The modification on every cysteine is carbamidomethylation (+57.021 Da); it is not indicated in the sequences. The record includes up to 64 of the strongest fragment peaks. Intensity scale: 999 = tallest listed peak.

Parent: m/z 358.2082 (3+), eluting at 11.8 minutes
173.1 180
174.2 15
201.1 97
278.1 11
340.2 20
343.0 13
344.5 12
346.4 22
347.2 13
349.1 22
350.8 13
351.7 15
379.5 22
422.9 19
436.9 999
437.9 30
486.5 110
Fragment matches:
mz,ion
379.5,y6(2+)
436.9,y7(2+)
486.5,y8(2+)
201.1,b2
173.1,a2
Match: TVDRLDVVR
Confidence in the match: 99%
Precursor mass error: -0.8 ppm
From protein: tRNA pseudouridine synthase A-like protein (Tb10.61.0690, Q387U9)
Location: 471-479
Species: Trypanosoma brucei
Neutral mass: 1071.603 Da

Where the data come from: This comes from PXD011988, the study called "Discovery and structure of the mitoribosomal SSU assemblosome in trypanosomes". The biological material was derived from Trypanosoma brucei brucei TREU927. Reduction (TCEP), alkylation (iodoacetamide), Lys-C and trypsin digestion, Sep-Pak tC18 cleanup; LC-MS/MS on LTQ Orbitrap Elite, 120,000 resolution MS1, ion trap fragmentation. Sample details: strain: TREU927; material: affinity-purified mitoribosomal small subunit assembly intermediate. Enzyme used for proteolysis: trypsin. Data were collected on LTQ Orbitrap Elite. Fragment tolerance: 0.5 m/z.